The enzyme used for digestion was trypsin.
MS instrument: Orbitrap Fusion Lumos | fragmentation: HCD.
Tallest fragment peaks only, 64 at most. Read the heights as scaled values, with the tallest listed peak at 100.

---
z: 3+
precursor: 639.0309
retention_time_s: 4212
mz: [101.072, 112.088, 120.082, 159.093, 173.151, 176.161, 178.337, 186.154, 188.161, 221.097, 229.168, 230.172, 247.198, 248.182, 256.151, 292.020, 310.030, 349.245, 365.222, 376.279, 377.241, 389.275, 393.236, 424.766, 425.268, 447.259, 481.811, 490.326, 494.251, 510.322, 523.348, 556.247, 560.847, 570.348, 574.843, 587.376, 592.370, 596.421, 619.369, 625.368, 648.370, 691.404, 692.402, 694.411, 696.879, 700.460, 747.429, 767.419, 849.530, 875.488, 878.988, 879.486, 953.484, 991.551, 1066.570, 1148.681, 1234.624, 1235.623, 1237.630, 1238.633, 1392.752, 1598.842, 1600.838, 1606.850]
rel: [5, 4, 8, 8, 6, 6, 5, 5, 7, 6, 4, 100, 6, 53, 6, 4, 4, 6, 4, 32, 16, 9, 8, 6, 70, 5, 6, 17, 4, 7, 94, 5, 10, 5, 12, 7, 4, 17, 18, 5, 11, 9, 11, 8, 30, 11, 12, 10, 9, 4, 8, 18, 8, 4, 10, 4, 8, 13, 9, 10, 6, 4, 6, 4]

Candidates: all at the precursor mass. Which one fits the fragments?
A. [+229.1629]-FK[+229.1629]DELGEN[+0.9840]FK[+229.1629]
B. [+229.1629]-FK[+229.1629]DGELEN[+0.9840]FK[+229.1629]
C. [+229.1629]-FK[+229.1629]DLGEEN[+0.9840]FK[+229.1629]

Select C ([+229.1629]-FK[+229.1629]DLGEEN[+0.9840]FK[+229.1629]). Per candidate, the matched b and y ions number 11 for A, 11 for B and 14 for C.

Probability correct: 0.99
Ions assigned: 120.08 is imm. F, 230.17 is intact tag, 349.25 is a(1), 376.28 is y(1), 377.24 is b(1), 425.27 is b(3)++, 481.81 is b(4)++, 510.32 is b(5)++, 523.35 is y(2), 574.84 is b(6)++, 696.88 is b(8)++, 767.42 is y(4), 849.53 is b(3), 953.48 is y(6), 1066.57 is y(7), 1148.68 is b(6), 1392.75 is b(8)